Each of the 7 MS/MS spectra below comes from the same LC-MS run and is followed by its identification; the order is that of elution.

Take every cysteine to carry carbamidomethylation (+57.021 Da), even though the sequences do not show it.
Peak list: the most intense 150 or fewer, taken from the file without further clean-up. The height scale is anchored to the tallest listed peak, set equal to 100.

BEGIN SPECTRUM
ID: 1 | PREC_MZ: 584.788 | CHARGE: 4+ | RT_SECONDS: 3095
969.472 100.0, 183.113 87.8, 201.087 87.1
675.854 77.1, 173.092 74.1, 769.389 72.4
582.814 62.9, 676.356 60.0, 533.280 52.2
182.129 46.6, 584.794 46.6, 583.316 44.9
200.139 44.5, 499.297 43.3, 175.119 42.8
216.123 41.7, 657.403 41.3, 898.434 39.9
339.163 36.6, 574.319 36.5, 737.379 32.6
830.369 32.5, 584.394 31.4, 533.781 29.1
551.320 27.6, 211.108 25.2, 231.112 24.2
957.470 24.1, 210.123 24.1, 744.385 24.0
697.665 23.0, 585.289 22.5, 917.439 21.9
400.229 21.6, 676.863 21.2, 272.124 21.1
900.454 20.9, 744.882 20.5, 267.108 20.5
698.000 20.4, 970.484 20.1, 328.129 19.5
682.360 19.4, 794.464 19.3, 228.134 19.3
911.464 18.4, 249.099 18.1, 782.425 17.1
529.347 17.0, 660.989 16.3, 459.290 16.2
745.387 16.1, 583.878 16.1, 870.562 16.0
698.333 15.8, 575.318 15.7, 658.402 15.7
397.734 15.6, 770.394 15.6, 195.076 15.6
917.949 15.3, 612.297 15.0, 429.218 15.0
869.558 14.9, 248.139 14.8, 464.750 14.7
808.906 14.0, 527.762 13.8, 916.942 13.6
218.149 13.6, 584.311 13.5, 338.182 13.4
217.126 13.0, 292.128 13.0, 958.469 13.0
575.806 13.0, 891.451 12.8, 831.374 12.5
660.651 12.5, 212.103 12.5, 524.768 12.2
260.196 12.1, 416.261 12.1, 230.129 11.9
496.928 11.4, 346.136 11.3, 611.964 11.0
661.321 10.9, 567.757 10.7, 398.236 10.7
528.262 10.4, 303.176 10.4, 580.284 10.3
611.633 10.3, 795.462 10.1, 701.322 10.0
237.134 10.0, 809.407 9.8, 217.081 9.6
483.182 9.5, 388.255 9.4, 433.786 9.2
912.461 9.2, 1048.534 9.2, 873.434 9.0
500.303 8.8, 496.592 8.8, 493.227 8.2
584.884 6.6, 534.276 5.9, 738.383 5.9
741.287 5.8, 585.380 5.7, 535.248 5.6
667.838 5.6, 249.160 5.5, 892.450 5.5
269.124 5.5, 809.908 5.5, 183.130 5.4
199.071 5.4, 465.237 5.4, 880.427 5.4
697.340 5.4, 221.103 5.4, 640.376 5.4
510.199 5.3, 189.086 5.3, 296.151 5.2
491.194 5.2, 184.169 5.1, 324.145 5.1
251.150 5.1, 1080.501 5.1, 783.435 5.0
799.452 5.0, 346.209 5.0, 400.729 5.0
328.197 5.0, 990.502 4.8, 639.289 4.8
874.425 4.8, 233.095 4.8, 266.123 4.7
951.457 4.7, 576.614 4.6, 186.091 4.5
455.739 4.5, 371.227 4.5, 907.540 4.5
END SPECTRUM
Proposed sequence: QVQFSEEHWVHESGRPVQR as its M+1 isotope
Match probability: 0.90
Cleavages seen: 14 of 18 | Protein's organism: Homo sapiens
Peaks accounted for: 175.119 is y1+; 200.139 is a2+; 210.123 is b2-H2O+; 211.108 is b2-NH3+; 228.134 is b2+; 303.176 is y2+; 338.182 is b3-H2O+; 339.163 is b3-NH3+; 400.229 is y7++; 400.729 is y7++ isotope; 464.750 is y8++; 483.182 is internal SEEH; 496.592 is y12+++; 496.928 is y12+++ isotope; 499.297 is y4+; 500.303 is y4+ isotope; 524.768 is y9-NH3++; 533.280 is y9++; 533.781 is y9++ isotope; 580.284 is parent-NH3++++; 582.814 is y10++; 583.316 is y10++ isotope; 611.633 is y15+++; 611.964 is y15+++ isotope; 612.297 is y15+++ 2nd isotope; 660.651 is y16+++; 660.989 is y16+++ isotope; 661.321 is y16+++ 2nd isotope; 675.854 is y11++; 676.356 is y11++ isotope; 676.863 is y11++ 2nd isotope; 701.322 is b6-H2O+; 744.385 is y12++; 744.882 is y12++ isotope; 745.387 is y12++ 2nd isotope; 782.425 is y7-NH3+; 783.435 is y7-NH3+ isotope; 799.452 is y7+; 808.906 is y13++; 809.407 is y13++ isotope; 809.908 is y13++ 2nd isotope; 830.369 is b7-H2O+; 831.374 is b7-H2O+ isotope; 873.434 is y14++; 911.464 is y8-NH3+; 912.461 is y8-NH3+ isotope; 916.942 is y15++; 917.439 is y15++ isotope; 917.949 is y15++ 2nd isotope; 1048.534 is y9-NH3+

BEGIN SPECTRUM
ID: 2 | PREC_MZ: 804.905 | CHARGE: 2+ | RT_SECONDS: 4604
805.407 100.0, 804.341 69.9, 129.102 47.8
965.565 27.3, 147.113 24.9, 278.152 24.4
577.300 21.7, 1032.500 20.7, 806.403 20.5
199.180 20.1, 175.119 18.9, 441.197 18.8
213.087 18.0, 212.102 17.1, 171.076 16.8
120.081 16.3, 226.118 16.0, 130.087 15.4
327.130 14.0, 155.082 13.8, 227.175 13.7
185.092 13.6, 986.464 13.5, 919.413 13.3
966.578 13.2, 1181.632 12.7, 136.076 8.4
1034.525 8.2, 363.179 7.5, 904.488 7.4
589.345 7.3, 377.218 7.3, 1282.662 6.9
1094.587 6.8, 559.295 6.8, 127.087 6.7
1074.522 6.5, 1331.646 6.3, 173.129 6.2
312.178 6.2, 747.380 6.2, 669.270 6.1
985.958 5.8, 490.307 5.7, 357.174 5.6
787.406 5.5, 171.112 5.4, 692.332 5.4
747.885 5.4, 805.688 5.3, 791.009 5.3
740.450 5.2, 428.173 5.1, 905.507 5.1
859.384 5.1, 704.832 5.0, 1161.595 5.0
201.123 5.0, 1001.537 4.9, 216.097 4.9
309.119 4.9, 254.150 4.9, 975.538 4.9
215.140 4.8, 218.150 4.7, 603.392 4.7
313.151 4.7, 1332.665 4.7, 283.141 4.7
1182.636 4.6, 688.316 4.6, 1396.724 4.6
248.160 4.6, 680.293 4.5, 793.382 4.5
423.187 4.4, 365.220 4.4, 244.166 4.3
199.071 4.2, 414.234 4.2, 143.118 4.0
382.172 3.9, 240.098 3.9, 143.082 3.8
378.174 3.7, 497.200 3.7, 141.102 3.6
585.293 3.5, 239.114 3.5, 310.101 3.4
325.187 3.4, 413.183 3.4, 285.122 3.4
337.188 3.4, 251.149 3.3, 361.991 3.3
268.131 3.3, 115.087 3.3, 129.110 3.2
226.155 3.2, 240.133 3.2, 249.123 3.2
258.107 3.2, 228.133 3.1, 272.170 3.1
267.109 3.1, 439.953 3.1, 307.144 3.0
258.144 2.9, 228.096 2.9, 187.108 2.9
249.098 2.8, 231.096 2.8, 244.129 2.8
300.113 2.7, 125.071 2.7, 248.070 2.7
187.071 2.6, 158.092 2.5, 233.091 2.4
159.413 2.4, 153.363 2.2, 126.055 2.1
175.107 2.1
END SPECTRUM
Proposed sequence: N(deam)PNTSEPQHLLVMK
Match probability: 0.95
Cleavages seen: 12 of 13 | Protein's organism: Homo sapiens
Peaks accounted for: 129.102 is y1-H2O+; 130.087 is y1-NH3+; 147.113 is y1+; 185.092 is a2+; 213.087 is b2+; 278.152 is y2+; 309.119 is b3-H2O+; 310.101 is b3-NH3+; 313.151 is internal PNT; 327.130 is b3+; 363.179 is internal PQH; 377.218 is y3+; 428.173 is b4+; 490.307 is y4+; 497.200 is b5-H2O+; 589.345 is internal PQHLL; 603.392 is y5+; 740.450 is y6+; 747.380 is y13++; 747.885 is y13++ isotope; 965.565 is y8+; 1094.587 is y9+; 1181.632 is y10+; 1182.636 is y10+ isotope; 1282.662 is y11+; 1331.646 is b12+; 1396.724 is y12+

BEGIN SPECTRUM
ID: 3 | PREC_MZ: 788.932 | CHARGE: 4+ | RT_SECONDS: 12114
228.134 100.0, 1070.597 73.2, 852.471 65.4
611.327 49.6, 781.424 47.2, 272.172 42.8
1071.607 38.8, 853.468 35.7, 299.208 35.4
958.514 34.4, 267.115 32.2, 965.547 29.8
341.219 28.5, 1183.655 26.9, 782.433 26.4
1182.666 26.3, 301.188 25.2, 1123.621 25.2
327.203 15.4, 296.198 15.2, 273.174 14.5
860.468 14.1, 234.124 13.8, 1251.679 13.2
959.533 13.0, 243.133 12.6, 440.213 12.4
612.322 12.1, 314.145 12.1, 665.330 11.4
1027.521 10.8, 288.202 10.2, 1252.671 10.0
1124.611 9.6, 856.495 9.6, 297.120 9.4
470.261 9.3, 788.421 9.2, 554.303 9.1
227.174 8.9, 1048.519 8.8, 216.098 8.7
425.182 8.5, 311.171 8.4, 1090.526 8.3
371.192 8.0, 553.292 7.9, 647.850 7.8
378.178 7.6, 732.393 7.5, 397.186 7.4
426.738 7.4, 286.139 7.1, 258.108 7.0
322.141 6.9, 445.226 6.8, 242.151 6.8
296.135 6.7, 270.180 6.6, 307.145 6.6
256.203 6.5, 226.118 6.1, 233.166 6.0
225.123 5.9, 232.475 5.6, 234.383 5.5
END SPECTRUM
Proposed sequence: VGAVLEQGQLQNTLHAQLQSALAGLGHEIR as its M+1 isotope
Match probability: 0.85
Cleavages seen: 10 of 29 | Protein's organism: Homo sapiens
Peaks accounted for: 228.134 is b3+; 242.151 is internal LAG; 288.202 is y2+; 299.208 is a4+; 314.145 is internal QGQ; 327.203 is b4+; 341.219 is internal GAVL; 371.192 is internal LEQ; 426.738 is y8++; 470.261 is internal VLEQ; 554.303 is y4+; 611.327 is y5+; 781.424 is y7+; 782.433 is y7+ isotope; 852.471 is y8+; 853.468 is y8+ isotope; 965.547 is y9+; 1123.621 is b11+; 1251.679 is y12+

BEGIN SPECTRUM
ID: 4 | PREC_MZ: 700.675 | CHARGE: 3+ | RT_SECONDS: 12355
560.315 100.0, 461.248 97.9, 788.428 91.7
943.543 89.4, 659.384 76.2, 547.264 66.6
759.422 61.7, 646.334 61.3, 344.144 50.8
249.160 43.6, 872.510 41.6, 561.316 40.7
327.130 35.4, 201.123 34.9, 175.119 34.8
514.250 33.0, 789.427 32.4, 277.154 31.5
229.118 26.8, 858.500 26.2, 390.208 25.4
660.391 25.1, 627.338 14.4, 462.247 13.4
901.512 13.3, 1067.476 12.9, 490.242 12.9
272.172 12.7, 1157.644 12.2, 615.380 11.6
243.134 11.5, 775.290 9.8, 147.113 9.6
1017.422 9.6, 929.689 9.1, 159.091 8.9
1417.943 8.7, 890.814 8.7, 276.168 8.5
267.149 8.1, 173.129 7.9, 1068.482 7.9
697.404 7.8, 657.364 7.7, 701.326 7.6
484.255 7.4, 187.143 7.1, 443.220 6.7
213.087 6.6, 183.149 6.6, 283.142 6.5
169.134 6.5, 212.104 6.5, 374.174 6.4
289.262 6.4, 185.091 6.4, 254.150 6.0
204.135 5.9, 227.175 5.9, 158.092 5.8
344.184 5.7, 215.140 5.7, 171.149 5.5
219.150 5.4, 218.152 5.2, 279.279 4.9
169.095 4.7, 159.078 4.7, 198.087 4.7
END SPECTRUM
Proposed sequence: IYFPNDTSEMLEVVANTR as its M+1 isotope
Match probability: 0.90
Cleavages seen: 10 of 17 | Protein's organism: Homo sapiens
Peaks accounted for: 158.092 is y1-NH3+; 175.119 is y1+; 249.160 is a2+; 276.168 is y2+; 277.154 is b2+; 327.130 is internal PND; 374.174 is internal EML; 390.208 is y3+; 461.248 is y4+; 560.315 is y5+; 561.316 is y5+ isotope; 659.384 is y6+; 660.391 is y6+ isotope; 788.428 is y7+; 789.427 is y7+ isotope; 901.512 is y8+; 1067.476 is b9+; 1068.482 is b9+ isotope

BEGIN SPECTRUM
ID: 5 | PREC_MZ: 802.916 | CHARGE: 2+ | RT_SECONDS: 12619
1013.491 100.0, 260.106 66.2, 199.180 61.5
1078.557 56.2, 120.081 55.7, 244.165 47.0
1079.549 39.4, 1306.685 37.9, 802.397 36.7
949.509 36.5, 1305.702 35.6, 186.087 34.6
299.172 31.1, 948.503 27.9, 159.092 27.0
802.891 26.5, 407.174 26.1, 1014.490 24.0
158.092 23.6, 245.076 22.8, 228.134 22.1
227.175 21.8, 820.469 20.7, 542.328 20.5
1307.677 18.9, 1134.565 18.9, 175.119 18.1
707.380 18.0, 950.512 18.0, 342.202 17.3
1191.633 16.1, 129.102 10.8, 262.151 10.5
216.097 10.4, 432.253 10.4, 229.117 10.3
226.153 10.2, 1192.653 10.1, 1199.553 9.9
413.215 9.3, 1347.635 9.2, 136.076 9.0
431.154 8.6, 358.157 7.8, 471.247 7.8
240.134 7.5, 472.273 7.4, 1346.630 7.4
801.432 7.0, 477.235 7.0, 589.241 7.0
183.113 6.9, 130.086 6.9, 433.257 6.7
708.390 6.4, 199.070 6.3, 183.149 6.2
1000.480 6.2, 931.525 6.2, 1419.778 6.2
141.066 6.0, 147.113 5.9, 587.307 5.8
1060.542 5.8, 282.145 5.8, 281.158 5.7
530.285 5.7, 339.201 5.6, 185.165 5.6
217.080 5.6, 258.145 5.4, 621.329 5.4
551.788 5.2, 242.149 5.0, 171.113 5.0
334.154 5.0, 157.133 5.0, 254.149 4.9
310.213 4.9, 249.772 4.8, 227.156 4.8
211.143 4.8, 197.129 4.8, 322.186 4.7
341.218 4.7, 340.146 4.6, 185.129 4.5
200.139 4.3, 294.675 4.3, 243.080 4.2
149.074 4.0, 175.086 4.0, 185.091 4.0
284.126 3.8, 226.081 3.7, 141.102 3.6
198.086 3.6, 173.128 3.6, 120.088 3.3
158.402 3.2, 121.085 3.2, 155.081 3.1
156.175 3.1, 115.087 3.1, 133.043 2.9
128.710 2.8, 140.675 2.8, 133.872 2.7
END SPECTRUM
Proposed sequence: NAIN(deam)IEELFQGISR
Match probability: 0.85
Not ruled out: NAINIEELFQGISR as its M+1 isotope - 0.10
Cleavages seen: 10 of 13 | Protein's organism: Homo sapiens
Peaks accounted for under the best match: 120.081 is imm. F; 121.085 is imm. F isotope; 158.092 is a2+; 175.119 is y1+; 186.087 is b2+; 240.134 is internal GIS-H2O; 258.145 is internal GIS; 262.151 is y2+; 281.158 is b3-H2O+; 282.145 is b3-NH3+; 299.172 is b3+; 342.202 is internal IN(deam)I; 432.253 is y4+; 471.247 is internal IN(deam)IE; 707.380 is y6+; 820.469 is y7+; 949.509 is y8+; 950.512 is y8+ isotope; 1060.542 is y9-H2O+; 1078.557 is y9+; 1191.633 is y10+

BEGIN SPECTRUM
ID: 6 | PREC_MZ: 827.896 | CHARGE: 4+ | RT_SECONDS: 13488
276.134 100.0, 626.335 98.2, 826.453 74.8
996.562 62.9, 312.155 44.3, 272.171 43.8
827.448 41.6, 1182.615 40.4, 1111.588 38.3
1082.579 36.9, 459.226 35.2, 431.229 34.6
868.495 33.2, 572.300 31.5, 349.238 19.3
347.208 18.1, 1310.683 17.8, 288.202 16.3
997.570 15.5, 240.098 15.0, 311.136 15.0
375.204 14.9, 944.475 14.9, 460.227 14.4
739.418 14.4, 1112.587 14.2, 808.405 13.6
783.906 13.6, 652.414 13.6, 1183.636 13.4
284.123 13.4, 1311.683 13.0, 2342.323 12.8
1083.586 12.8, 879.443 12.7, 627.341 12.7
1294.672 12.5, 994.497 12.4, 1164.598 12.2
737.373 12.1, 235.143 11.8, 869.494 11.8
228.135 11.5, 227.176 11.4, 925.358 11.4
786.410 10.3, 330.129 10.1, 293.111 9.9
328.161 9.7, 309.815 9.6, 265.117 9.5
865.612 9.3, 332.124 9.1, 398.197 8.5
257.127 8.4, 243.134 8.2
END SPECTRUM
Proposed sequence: GFAVLEYETAEMAEEAQQQADGLSLGGSHLR as its M+1 isotope
Match probability: 0.90
Cleavages seen: 10 of 30 | Protein's organism: Homo sapiens
Peaks accounted for: 228.135 is internal LGG; 243.134 is internal LE; 265.117 is internal EY-CO; 276.134 is b3+; 288.202 is y2+; 293.111 is internal EY; 328.161 is internal AQQ; 330.129 is internal AEE; 332.124 is internal AEM; 347.208 is a4+; 375.204 is b4+; 626.335 is y6+; 627.341 is y6+ isotope; 739.418 is y7+; 783.906 is y15++; 996.562 is y10+; 997.570 is y10+ isotope; 1111.588 is y11+; 1112.587 is y11+ isotope; 1164.598 is y12-H2O+; 1182.615 is y12+; 1310.683 is y13+; 1311.683 is y13+ isotope

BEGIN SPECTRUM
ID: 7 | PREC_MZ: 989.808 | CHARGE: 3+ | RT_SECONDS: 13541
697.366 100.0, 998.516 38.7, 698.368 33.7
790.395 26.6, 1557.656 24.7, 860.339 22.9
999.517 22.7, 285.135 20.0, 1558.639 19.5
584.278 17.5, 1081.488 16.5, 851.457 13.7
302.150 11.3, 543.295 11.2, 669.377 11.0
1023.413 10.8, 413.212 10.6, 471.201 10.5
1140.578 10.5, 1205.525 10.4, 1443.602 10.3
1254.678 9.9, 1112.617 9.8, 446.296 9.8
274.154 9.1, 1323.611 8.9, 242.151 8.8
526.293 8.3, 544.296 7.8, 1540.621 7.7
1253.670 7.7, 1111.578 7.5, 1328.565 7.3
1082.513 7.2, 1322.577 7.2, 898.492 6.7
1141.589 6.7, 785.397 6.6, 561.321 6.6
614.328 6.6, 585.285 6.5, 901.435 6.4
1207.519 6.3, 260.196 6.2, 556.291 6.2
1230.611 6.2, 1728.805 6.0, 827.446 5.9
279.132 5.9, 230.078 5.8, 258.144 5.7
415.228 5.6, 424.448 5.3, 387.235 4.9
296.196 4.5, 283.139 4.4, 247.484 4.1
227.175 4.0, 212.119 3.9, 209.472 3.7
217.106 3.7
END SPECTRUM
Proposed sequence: HFADLLPGFLQAVNDSCYQNDDSVLK as its M+1 isotope
Match probability: 0.90
Cleavages seen: 14 of 25 | Protein's organism: Homo sapiens
Peaks accounted for: 227.175 is internal LL; 230.078 is internal ND; 242.151 is internal LQ; 260.196 is y2+; 285.135 is b2+; 302.150 is internal PGF; 413.212 is internal QAVN; 446.296 is y4+; 471.201 is b4+; 543.295 is internal PGFLQ; 544.296 is internal PGFLQ isotope; 556.291 is b10++; 561.321 is y5+; 584.278 is b5+; 585.285 is b5+ isotope; 614.328 is internal PGFLQA; 697.366 is b6+; 698.368 is b6+ isotope; 790.395 is y7+; 851.457 is b8+; 901.435 is y8-NH3+; 998.516 is b9+; 999.517 is b9+ isotope; 1111.578 is b10+; 1328.565 is y11+; 1443.602 is y12+; 1540.621 is y13-NH3+; 1557.656 is y13+

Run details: The material is from Homo sapiens. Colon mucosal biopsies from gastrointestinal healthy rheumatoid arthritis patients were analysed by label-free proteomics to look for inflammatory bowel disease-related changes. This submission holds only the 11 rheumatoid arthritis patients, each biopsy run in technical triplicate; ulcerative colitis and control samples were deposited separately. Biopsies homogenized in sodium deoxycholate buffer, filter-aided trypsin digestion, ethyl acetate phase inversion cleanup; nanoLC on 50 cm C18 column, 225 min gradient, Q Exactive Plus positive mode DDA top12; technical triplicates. Proteins were digested with trypsin. Spectra were acquired by HCD fragmentation.